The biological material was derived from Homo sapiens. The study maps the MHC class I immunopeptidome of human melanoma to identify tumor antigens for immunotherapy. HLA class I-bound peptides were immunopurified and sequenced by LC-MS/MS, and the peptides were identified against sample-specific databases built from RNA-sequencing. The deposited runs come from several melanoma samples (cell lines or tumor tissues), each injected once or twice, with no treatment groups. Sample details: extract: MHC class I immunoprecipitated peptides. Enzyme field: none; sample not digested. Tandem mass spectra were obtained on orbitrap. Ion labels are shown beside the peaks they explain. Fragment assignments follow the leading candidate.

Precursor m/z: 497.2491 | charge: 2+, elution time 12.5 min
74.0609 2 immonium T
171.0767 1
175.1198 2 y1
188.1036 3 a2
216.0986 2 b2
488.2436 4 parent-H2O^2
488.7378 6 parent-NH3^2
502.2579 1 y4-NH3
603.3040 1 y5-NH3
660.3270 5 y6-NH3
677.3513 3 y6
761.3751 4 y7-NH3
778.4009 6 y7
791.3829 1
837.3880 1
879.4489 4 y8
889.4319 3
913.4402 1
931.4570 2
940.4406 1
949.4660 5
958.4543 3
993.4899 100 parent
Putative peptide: NTTGTGRMR (99%)
Modified residues: none; Calculated mass: 992.4822 Da; Precursor mass error: +1.5 ppm; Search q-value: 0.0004; Species: Homo sapiens; Neutral mass: 992.484 Da; Residues the ladder does not order: G4-M8